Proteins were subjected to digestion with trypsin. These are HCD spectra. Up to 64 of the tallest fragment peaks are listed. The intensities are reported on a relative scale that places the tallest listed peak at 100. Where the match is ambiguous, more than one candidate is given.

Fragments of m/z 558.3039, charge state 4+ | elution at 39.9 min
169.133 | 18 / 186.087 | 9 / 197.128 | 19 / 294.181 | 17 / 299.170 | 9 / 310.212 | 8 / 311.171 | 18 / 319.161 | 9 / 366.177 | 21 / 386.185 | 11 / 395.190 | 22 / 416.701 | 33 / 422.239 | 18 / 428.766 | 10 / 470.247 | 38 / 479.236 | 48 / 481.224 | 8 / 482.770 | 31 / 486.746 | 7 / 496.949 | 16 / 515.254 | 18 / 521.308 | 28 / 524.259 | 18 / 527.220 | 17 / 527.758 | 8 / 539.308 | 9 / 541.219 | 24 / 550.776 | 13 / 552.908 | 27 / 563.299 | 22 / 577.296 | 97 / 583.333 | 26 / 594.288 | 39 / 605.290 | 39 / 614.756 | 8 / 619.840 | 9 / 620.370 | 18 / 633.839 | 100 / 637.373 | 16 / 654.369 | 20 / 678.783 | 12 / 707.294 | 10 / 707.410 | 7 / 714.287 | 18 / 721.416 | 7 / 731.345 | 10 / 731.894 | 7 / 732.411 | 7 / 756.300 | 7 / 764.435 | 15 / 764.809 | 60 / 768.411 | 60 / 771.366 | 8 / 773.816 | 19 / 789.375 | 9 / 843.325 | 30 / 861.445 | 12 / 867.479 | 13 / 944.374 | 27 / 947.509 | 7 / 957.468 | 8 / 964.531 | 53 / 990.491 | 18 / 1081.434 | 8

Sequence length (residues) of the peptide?
21 residues in total.

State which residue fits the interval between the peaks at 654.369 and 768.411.
The gap comes to 114.042. The residue that fits is asparagine (N), residue mass 114.043.

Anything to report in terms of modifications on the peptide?
Nope.

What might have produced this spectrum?
- RHSSHPSPAPVLPVNALGHTR (99%)

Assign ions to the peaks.
ion	m/z
b12(2+)	633.839
b11(2+)	577.296
y7	768.411
y9	964.531
b9(2+)	479.236
b5	605.290
y4	470.247
y9(2+)	482.770
y5	583.333
b7(2+)	395.190
y6	654.369
internal-PV	197.128
internal-PV-28	169.133
internal-PVN	311.171
y12(2+)	637.373
y8	867.479
b7-18(2+)	386.185
internal-NA	186.087
b7	789.375
y10(2+)	539.308
internal-NAL	299.170
internal-PVL	310.212
b7-18	771.366
b10(2+)	527.758
b9	957.468
y9-17	947.509
y14(2+)	721.416
b14(2+)	731.894

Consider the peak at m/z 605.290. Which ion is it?
What appears at m/z 605.290 is b5, namely the first 5 residues (RHSSH), charge 1+.

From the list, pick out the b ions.
b5, b7, b9, b10, b11, b12 and b14.

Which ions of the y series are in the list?
y4, y5, y6, y7, y8, y9, y10, y12 and y14.

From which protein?
Autism susceptibility gene 2 protein (AUTS2, Q8WXX7), residues 850 to 870.